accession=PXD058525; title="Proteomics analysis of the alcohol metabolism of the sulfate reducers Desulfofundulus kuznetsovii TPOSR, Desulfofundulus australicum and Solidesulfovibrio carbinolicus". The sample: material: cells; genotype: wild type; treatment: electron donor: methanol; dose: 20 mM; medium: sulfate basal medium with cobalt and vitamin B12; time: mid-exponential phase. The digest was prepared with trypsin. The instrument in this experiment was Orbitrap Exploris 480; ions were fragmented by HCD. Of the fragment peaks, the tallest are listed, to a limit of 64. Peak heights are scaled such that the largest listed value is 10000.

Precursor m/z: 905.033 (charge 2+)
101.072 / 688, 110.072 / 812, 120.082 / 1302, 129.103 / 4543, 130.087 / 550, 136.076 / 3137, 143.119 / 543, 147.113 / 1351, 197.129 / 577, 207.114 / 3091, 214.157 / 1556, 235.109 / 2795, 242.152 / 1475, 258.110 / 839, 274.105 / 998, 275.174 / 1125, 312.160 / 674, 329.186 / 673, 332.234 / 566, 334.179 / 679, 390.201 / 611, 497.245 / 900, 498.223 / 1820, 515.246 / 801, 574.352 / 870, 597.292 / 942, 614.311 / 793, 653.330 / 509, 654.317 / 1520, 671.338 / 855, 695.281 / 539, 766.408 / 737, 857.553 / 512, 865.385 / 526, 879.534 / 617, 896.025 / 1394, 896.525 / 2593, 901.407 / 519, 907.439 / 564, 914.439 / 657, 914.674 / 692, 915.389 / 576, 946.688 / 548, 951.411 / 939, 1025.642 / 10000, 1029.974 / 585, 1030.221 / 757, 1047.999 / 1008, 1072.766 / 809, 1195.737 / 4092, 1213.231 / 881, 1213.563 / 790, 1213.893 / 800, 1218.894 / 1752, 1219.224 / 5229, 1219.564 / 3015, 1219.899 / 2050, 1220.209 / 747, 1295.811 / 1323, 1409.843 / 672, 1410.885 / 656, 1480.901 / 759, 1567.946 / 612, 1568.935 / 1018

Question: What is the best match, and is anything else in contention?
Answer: QLSADVGIPAGLIELGKK [near certain]

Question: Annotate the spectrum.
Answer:
101.072 → a1
129.103 → y1-H2O
130.087 → y1-NH3
147.113 → y1
214.157 → a2
242.152 → b2
274.105 → SAD internal
312.160 → b3-NH3
329.186 → b3
332.234 → y3
497.245 → b5-H2O
498.223 → b5-NH3
515.246 → b5
574.352 → y5
597.292 → b6-NH3
614.311 → b6
653.330 → b7-H2O
654.317 → b7-NH3
671.338 → b7
766.408 → b8-H2O
857.553 → y8
896.025 → parent-H2O++
896.525 → parent-NH3++
1025.642 → y10
1195.737 → y12
1409.843 → y14
1480.901 → y15

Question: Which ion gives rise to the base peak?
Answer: The peak at m/z 1025.642 is the ion y10, which here means the last 10 residues (PAGLIELGKK), charge 1+.

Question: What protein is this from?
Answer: L-threonine dehydrogenase (C3Y92_00550, A0A4P6HFU0, Solidesulfovibrio carbinolicus), residues 333 to 350.

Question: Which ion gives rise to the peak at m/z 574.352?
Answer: The ion at m/z 574.352 is y5, corresponding to the last 5 residues (ELGKK), charge 1+.